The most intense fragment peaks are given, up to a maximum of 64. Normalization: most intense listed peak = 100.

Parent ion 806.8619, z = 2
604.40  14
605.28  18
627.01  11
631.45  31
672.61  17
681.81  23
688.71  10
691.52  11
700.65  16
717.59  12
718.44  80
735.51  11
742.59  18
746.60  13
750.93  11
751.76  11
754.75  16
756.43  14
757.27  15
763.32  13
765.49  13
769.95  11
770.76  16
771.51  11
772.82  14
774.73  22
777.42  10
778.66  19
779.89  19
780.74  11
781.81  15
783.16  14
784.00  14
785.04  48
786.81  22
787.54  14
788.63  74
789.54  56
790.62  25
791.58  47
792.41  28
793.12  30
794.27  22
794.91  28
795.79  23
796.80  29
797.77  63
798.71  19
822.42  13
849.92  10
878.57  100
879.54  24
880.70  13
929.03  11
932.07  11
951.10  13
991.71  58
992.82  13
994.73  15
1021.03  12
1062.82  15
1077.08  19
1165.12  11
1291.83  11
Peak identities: y9 878.57 | b7-NH3 718.44 | p-H2O²⁺ 797.77 | y10 991.71 | y8 791.58 | y8 M+1 792.41 | b6-NH3 605.28 | y11 1062.82 | b10 994.73 | b6-H2O 604.40 | y10 M+1 992.82 | b8 822.42 | y13 1291.83 | b7 735.51
Peptide call: SYADNALSGDSQAGEK
How sure: near certain, 99%
Calculated monoisotopic mass: 1611.7013 Da | Cleavages seen: 6 of 15 | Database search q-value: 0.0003 | Organism: Selaginella moellendorffii | Observed mass: 1611.709 Da | Order not fixed by the main ion series: S1-A3, D4-N5, G9-D10, S11-K16

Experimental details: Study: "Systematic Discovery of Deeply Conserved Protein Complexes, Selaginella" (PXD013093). In terms of species, the sample is from Selaginella moellendorffii. Sample conditions: run type: fraction series; material: green tissue; extract: native protein extract, size exclusion chromatography; fraction: SEC fraction 20. Proteins were subjected to digestion with trypsin. Recorded on Orbitrap Fusion Lumos. Fragment tolerance: 0.5 m/z.